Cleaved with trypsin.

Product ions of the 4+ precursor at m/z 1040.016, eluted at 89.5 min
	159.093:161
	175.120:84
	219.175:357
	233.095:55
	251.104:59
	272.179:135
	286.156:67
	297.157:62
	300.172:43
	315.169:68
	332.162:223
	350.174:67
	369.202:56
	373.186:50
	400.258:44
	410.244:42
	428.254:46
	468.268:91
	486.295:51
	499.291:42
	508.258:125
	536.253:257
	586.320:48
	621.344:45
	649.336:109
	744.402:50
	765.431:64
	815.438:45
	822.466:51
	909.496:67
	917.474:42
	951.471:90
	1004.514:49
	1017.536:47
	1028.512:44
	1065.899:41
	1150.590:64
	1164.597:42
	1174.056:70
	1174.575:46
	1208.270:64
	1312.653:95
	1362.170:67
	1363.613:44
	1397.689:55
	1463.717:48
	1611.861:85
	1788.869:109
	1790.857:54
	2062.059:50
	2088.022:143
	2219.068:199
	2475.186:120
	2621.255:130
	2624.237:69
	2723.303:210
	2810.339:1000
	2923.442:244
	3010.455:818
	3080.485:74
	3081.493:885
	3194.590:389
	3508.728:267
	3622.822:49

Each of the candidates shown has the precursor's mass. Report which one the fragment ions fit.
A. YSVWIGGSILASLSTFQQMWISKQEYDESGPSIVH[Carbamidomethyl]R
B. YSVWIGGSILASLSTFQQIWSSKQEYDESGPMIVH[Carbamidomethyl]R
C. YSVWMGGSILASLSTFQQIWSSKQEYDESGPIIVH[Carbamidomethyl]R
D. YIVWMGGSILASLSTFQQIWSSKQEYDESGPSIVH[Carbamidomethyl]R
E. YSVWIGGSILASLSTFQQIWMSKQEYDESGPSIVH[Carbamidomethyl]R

Option: A; peptide: YSVWIGGSILASLSTFQQMWISKQEYDESGPSIVH[Carbamidomethyl]R.

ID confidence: 90%
Assigned peaks: 175.120 y(1) | 369.202 y(2) | 468.268 y(3) | 765.431 y(6) | 822.466 y(7) | 909.496 y(8) | 1788.869 y(15) | 951.471 y(16)^2 | 2088.022 y(17) | 2219.068 y(18) | 1174.056 y(19)^2 | 2475.186 y(20) | 2723.303 y(22) | 1362.170 y(22)^2 | 2810.339 y(23) | 2923.442 y(24) | 3010.455 y(25) | 3081.493 y(26) | 3194.590 y(27) | 3508.728 y(31) | 251.104 b(2) | 350.174 b(3) | 536.253 b(4) | 649.336 b(5) | 233.095 b(2)-H2O | 332.162 b(3)-H2O | 508.258 a(4) | 621.344 a(5) | 272.179 int(WI-CO) | 286.156 int(VW) | 300.172 int(WI) | 315.169 int(IGGS) | 159.093 W immonium